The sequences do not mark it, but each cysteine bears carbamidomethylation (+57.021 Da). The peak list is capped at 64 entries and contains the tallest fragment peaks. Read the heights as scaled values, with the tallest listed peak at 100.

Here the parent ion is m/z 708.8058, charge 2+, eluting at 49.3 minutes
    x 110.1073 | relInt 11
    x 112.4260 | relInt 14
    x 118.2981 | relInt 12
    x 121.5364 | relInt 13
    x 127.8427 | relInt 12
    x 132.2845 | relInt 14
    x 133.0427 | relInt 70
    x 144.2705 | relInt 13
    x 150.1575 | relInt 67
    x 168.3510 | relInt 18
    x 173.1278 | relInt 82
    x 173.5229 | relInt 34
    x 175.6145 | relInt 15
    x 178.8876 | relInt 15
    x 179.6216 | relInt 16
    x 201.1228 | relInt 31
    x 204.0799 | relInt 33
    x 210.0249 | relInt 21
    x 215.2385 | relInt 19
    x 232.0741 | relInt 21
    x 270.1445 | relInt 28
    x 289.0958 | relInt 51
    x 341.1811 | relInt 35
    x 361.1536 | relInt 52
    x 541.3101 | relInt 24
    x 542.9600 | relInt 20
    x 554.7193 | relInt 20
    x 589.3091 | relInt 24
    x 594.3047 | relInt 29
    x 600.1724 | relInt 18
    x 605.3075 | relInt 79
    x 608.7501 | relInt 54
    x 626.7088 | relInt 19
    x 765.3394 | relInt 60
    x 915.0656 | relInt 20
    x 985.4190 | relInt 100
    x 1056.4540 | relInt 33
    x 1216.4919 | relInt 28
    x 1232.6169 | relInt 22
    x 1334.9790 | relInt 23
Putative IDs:
1. SICAGYCPSM(ox)VR: fair, 65%
2. SICAGYCP(ox)SMVR: speculative, 15%
The site of the modification is ambiguous.
Precursor neutral mass: 1415.597 Da
Fragment matches for the leading candidate: 985.42 is y8 | 173.13 is a2 | 605.31 is y5 | 133.04 is C(cam) immonium | 765.34 is y6 | 608.75 is y10^2+ | 361.15 is b3 | 289.10 is int(CAG) | 204.08 is int(CA-CO) | 1056.45 is y9 | 201.12 is b2 | 1216.49 is y10 | 541.31 is y5-CH4SO | 232.07 is int(CA)

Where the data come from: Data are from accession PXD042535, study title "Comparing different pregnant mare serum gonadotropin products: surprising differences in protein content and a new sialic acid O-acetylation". Species of origin: Equus caballus. Experimental condition: material: pregnant mare serum gonadotropin product; product: company C. Protease for the digest: trypsin. The mass spectrometer used for acquisition was Q Exactive.